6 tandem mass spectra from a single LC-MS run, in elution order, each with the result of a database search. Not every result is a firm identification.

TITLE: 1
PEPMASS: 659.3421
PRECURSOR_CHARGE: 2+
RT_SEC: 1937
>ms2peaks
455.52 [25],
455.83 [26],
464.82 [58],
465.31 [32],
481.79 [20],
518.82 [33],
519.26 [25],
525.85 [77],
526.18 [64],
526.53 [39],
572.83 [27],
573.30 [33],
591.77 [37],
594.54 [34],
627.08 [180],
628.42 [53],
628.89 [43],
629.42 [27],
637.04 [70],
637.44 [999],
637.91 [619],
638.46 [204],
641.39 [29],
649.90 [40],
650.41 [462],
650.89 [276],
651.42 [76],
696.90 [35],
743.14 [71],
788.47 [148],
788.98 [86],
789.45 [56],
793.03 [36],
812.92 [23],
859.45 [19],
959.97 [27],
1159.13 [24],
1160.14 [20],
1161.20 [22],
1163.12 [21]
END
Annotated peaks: y(4)-NH3 at 465.31 | prec-H2O++ at 650.41
Top hit: [+229.1629]-Q[+0.9840]FSSRSGYR - 25%

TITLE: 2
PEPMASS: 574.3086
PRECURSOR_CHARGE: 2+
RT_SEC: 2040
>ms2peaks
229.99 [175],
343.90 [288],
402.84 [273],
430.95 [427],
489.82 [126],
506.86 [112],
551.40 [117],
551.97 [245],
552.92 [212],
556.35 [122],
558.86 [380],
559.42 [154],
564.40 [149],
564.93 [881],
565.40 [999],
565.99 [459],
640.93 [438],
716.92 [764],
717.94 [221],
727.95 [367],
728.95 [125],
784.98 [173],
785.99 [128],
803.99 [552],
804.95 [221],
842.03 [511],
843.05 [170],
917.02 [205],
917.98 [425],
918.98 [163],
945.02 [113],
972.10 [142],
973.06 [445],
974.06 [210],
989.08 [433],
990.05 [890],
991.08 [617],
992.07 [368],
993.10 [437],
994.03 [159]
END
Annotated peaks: y(5) at 506.86 | y(7) at 716.92 | y(8) at 803.99 | b(1) at 343.90 | b(2) at 430.95 | b(4) at 640.93 | b(5) at 727.95 | b(6) at 784.98 | b(7) at 842.03 | b(8) at 973.06 | y(5)-NH3 at 489.82 | a(2) or y(4)-NH3 at 402.84 | prec-H2O++ at 564.93 | y(7) iso1 at 717.94 | b(5) iso1 at 728.95 | y(8) iso1 at 804.95 | b(7) iso1 at 843.05 | b(8) iso1 at 974.06
Top hit: [+229.1629]-NSPLSGGMR - 98%
Calculated monoisotopic mass: 1146.6018 Da
Precursor mass error: +0.7 ppm
Bond coverage: 7 of 8
Specificity: one end was not made by the enzyme
Residues whose order the peaks leave open: P3-L4

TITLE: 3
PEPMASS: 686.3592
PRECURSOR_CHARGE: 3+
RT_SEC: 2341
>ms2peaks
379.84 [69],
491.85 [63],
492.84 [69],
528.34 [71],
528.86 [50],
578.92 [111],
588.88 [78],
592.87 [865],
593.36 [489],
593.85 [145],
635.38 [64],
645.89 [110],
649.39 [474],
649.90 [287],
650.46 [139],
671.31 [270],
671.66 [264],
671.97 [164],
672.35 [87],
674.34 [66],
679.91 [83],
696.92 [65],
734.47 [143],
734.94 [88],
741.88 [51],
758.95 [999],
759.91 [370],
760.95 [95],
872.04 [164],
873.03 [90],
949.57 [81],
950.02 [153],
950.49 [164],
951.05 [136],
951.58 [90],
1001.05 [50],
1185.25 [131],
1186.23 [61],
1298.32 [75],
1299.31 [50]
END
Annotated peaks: y(4) at 491.85 | y(5) at 588.88 | y(6) at 645.89 | y(7) at 758.95 | y(7)++ at 379.84 | y(8) at 872.04 | y(9) at 1001.05 | y(13)++ at 671.97 | b(9)++ at 528.86 | b(10) at 1185.25 | b(10)++ at 592.87 | b(11) at 1298.32 | b(11)++ at 649.39 | b(13)++ at 734.47 | y(7) iso1 at 759.91 | y(8) iso1 at 873.03 | b(10) iso1 at 1186.23 | b(11) iso1 at 1299.31
Top hit: [+229.1629]-GRP[+15.9949]GTP[+15.9949]GTAEIP[+15.9949]GPP[+15.9949]GFR - 35%

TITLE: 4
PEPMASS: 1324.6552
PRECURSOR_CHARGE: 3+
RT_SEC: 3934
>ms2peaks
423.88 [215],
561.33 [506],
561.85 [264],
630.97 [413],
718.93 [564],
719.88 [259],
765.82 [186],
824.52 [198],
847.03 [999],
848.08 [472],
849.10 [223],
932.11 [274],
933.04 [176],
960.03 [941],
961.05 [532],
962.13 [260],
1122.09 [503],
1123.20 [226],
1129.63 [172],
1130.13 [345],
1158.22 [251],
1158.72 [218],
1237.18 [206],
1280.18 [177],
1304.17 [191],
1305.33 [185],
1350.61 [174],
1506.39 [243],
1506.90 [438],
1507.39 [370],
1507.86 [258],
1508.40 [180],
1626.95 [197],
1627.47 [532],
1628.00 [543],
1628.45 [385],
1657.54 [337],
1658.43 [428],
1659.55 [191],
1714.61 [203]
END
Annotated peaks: y(3) at 630.97 | y(7) at 1122.09 | y(7)++ at 561.33 | y(8) at 1237.18 | y(12)++ at 824.52 | y(19)++ at 1129.63 | y(20)++ at 1158.22 | y(27)++ at 1506.90 | y(30)++ at 1627.47 | b(5) at 718.93 | b(8) at 960.03 | b(10) at 1130.13 | b(15) at 1657.54 | b(16) at 1714.61 | a(8) at 932.11 | y(5)++ or b(7)++ at 423.88 | y(5) or b(7) at 847.03 | b(5) iso1 at 719.88 | b(8) iso1 at 961.05 | y(7) iso1 at 1123.20 | b(15) iso1 at 1658.43
Top hit: [+229.1629]-GFP[+15.9949]GDAGLP[+15.9949]GPP[+15.9949]GFLGP[+15.9949]P[+15.9949]GPAGTP[+15.9949]GQIDC[+57.0215]DTDVK[+229.1629]R - 15%; else [+229.1629]-GFP[+15.9949]GDAGLP[+15.9949]GPP[+15.9949]GFLGPP[+15.9949]GP[+15.9949]AGTP[+15.9949]GQIDC[+57.0215]DTDVK[+229.1629]R - 15%
Positional isomers that this scan does not fully resolve.

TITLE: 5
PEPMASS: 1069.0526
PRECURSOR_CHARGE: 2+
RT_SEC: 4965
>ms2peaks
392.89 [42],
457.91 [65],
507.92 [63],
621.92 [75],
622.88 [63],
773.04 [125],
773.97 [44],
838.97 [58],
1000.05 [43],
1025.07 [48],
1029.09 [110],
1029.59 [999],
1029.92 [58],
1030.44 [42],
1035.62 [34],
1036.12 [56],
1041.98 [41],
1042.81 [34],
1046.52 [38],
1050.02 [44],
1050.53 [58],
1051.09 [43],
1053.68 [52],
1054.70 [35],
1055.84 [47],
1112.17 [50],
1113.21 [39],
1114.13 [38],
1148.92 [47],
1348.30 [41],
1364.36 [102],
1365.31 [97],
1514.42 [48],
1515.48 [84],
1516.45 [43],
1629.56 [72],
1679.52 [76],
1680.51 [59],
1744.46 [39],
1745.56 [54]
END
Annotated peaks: y(3) at 392.89 | y(4) at 507.92 | y(9) at 1025.07 | y(12) at 1365.31 | y(15) at 1679.52 | b(2) at 457.91 | b(8) at 1112.17 | b(12) at 1514.42 | b(13) at 1629.56 | b(14) at 1744.46 | y(12)-NH3 at 1348.30 | b(8) iso1 at 1113.21 | y(15) iso1 at 1680.51
Top hit: [+229.1629]-IDLSNNLISSIDN[+0.9840]DAFR - 50%; else [+229.1629]-IDLSN[+0.9840]NLISSIDNDAFR - 10%
Positional isomers that this scan does not fully resolve.

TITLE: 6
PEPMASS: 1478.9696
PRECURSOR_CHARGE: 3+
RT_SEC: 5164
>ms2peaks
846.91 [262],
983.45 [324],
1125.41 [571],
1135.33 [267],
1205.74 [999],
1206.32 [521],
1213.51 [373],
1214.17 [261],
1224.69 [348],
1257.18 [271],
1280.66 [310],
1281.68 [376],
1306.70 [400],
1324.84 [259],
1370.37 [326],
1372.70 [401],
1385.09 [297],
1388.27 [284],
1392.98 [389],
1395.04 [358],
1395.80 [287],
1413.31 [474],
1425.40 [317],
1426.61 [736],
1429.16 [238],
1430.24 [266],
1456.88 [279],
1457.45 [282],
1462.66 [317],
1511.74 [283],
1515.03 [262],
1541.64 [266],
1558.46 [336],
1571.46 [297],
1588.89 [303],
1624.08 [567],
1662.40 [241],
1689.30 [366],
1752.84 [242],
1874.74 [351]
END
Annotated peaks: y(18)++ at 1125.41 | y(20)++ at 1224.69 | y(26)++ at 1588.89 | y(27)++ at 1624.08 | b(19)++ at 1213.51 | y(23)-H2O++ at 1385.09 | b(22)-H2O++ at 1370.37
Top hit: [+229.1629]-DC[+57.0215]VDQPELANC[+57.0215]DLILQAQLC[+57.0215]GNEYYSSFC[+57.0215]C[+57.0215]ASC[+57.0215]SR at M+2 - 45%; else [+229.1629]-DC[+57.0215]VDQPELANC[+57.0215]DLILQAQLC[+57.0215]GN[+0.9840]EYYSSFC[+57.0215]C[+57.0215]ASC[+57.0215]SR at M+1 - 5%; else [+229.1629]-DC[+57.0215]VDQPELAN[+0.9840]C[+57.0215]DLILQAQLC[+57.0215]GNEYYSSFC[+57.0215]C[+57.0215]ASC[+57.0215]SR at M+1 - 5%
Either deamidation, or the instrument picked a heavier isotope.

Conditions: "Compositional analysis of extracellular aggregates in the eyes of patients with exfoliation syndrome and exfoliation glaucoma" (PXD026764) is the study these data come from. Sample species: Homo sapiens. Experimental condition: material: lens capsule; fraction: 23% acetonitrile elution step. The sample was digested using trypsin. Instrument = Orbitrap Fusion; fragmentation = CID. Fragments were measured at unit resolution, so match them within 0.5 m/z.